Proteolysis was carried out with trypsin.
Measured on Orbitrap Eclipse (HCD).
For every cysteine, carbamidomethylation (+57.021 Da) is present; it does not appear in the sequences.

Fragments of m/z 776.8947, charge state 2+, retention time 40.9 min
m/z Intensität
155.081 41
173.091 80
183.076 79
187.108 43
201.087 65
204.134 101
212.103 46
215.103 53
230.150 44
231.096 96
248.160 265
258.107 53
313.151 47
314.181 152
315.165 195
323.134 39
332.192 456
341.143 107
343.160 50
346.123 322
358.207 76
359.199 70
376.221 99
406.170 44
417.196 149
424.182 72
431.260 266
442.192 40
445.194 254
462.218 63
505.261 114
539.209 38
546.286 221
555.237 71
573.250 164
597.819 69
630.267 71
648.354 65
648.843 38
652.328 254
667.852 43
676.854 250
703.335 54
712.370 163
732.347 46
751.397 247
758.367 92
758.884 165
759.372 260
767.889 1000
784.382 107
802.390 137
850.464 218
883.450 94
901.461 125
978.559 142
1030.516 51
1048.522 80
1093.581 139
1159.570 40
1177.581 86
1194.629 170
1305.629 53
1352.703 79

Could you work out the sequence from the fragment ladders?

Precursor (2+) at m/z 776.8947: neutral mass 1551.775 Da.

y series from the C-terminal end, starting value H2O + H+ (19.018):
y2 248.160: +229.142 = a gap consistent with K + T
y3 376.221: +128.061 = Q
y4 505.261: +129.040 = E
y5 652.328: +147.067 = F
y6 751.397: +99.069 = V
y7 850.464: +99.067 = V
y8 978.559: +128.095 = K
y9 1093.581: +115.022 = D
y10 1194.629: +101.048 = T
y12 1352.703: +158.074 = a gap consistent with A + S, or G + T
Remaining mass between the last y ion and MH+: 200.08 = a gap consistent with A + E

b-ion ladder, read starting at the N-terminus, from a single proton (1.007):
b2 201.087: +200.080 = a gap consistent with A + E
b3 258.107: +57.020 = G
b? 703.335: +445.228 = residues not identified by this step
b? 802.390: +99.055 = V
b? 901.461: +99.071 = V
b? 1048.522: +147.061 = F
b? 1177.581: +129.059 = E
b? 1305.629: +128.048 = Q
Spacing between the final b ion and MH+ minus water: 229.14 = a gap consistent with K + T

Across the two ladders, b 258.107 to the complement of y 1194.629: 101.05 = T

Combined: {200.080}GTTDKVVFEQ{229.142}. These steps give only the mass of each gap.

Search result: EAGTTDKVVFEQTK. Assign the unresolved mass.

The gap of 200.080 is EA, calculated 200.080.
The gap of 229.142 is TK, calculated 229.143.
Its calculated mass is 1551.778 Da, and the precursor gives 1551.775.

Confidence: 0.99
Identified fragments:
173.091  a2
183.076  b2-H2O
201.087  b2
230.150  y2-H2O
248.160  y2
258.107  b3
341.143  b4-H2O
343.160  b7-H2O^2
358.207  y3-H2O
359.199  y3-NH3
376.221  y3
442.192  b5-H2O
505.261  y4
597.819  y10^2
648.354  y11^2
652.328  y5
667.852  y12-H2O^2
676.854  y12^2
703.335  b7
712.370  y13^2
751.397  y6
767.889  prec-H2O^2
784.382  b8-H2O
802.390  b8
850.464  y7
883.450  b9-H2O
901.461  b9
978.559  y8
1030.516  b10-H2O
1048.522  b10
1093.581  y9
1159.570  b11-H2O
1177.581  b11
1194.629  y10
1305.629  b12
1352.703  y12